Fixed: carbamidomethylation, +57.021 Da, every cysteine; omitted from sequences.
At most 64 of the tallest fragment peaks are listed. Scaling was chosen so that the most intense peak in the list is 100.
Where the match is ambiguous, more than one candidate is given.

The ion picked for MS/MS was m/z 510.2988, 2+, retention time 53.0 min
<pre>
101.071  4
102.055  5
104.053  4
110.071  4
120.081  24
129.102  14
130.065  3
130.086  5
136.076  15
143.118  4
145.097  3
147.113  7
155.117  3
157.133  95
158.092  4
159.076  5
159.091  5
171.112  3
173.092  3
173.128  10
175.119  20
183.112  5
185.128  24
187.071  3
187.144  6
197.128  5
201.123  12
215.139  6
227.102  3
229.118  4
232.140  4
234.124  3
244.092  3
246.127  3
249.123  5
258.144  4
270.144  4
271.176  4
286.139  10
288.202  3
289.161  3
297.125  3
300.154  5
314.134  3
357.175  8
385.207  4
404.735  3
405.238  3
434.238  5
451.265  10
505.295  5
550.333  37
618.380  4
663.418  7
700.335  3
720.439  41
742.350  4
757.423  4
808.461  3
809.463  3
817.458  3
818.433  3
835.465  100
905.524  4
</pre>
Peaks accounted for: y(1) +R 175.119 | y(2) +L 288.202 | y(3) +Y 451.265 | y(4) +V 550.333 | y(5) +I 663.418 | y(6) +G 720.439 | y(7) +D 835.465 | b(2) +AI 185.128 | b(3) +D 300.154 | b(4) +G 357.175 | y(1)-NH3 158.092 | y(2)-NH3 271.176 | y(3)-NH3 434.238 | y(7)-H2O 817.458 | y(7)-NH3 818.433 | a(2) 157.133 | int GI-CO 143.118 | int GI 171.112 | int ID-CO 201.123 | int ID 229.118 | int IDG 286.139 | int DGIV 385.207 | imm(Y) 136.076
First choice: AIDGIVYLR
How sure: 99%
Alternative assignments: -
Modifications: none; Formula: C47H78N12O13; Precursor error: +1.9 ppm; Matched intensity: 68%; Neutral mass: 1018.583 Da; Order not fixed by the main ion series: A1-I2

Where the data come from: The sample analysed here came from Actinia fragacea. Sample details: material: nematocysts; extract: SDT buffer protein extract, trypsin digest. Proteolytic enzyme: trypsin. The data come from Q Exactive HF.